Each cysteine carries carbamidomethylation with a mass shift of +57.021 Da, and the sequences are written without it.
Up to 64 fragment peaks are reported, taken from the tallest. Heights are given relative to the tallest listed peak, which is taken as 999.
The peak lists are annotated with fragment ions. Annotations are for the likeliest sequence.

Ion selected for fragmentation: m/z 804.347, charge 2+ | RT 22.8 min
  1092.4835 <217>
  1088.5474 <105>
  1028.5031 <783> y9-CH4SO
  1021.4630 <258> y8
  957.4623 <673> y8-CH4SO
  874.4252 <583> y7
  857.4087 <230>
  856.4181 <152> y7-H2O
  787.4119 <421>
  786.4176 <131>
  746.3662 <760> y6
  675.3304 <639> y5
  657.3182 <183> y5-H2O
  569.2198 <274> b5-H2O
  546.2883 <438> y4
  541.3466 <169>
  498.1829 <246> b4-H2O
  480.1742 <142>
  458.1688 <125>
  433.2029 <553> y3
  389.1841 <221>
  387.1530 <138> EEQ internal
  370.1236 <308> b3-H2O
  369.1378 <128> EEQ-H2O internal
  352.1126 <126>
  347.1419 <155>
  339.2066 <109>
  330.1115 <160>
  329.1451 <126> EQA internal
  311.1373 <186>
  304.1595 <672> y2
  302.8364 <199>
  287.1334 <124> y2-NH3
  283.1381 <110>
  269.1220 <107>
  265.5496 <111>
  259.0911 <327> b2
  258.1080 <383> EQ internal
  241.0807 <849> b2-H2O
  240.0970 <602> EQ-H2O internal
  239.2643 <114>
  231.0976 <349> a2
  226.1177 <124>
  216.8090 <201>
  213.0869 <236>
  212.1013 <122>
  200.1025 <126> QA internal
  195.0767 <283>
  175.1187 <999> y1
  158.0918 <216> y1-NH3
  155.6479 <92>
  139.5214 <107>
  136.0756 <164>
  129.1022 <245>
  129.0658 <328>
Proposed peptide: EEEQAM(+15.99)QAEIEER, probability 0.98
Modified residues: oxidation on M6; Monoisotopic mass: 1606.6781 Da; Share of listed intensity explained: 68%; Bonds covered: 9 of 12; Protein's organism: Proteus mirabilis; Residues whose order the peaks leave open: E3-A5

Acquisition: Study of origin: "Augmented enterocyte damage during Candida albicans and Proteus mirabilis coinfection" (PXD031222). The study covers Candida albicans and Proteus mirabilis HI4320. Sample details: strain: HI4320; medium: KBM cell culture medium; treatment: none (unconditioned medium); time: 5 h. The digestion used trypsin. The mass spectrometer was Q Exactive HF.